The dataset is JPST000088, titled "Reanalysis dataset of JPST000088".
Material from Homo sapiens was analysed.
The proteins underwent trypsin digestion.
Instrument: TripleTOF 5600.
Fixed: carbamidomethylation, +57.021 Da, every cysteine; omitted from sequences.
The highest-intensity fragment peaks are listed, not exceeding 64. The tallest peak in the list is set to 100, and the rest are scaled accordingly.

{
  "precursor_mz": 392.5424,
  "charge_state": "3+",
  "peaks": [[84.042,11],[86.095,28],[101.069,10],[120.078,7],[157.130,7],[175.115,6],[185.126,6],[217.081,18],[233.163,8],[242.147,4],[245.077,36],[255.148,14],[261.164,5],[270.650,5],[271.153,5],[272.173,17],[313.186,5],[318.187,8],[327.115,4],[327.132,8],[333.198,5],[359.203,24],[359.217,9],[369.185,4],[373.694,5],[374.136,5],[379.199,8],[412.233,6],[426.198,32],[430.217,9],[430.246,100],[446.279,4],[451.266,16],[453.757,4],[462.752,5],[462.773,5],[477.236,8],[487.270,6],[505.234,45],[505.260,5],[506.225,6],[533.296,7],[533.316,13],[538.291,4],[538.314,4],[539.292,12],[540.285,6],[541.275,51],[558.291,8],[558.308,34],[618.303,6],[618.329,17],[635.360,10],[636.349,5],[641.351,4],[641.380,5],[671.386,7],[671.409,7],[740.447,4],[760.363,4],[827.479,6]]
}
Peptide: DEFLIQASPR - 99%
Modifications: none
Formula: C52H82N14O17
Theoretical neutral mass: 1174.5982 Da
Explained intensity: 57%
Cleavages seen: 6 of 9
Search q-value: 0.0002
From protein: Ras-related protein Rab-7a (RAB7A, P51149)
Residues: 104-113
Observed mass: 1174.605 Da
Residues the ladder does not order: D1-E2, F3-L4, P9-R10
Fragment assignments: 430.246 -> y4+, 541.275 -> y5-NH3+, 505.234 -> b4+, 245.077 -> b2+, 558.308 -> y5+, 86.095 -> immonium L/I, 359.203 -> y3+, 217.081 -> a2+, 272.173 -> y2+, 255.148 -> y2-NH3+, 477.236 -> a4+, 120.078 -> immonium F, 671.386 -> y6+, 412.233 -> y4-H2O+, 618.303 -> b5+, 540.285 -> y5-H2O+, 313.186 -> IQA internal, 270.650 -> y5-H2O++, 374.136 -> b3-H2O+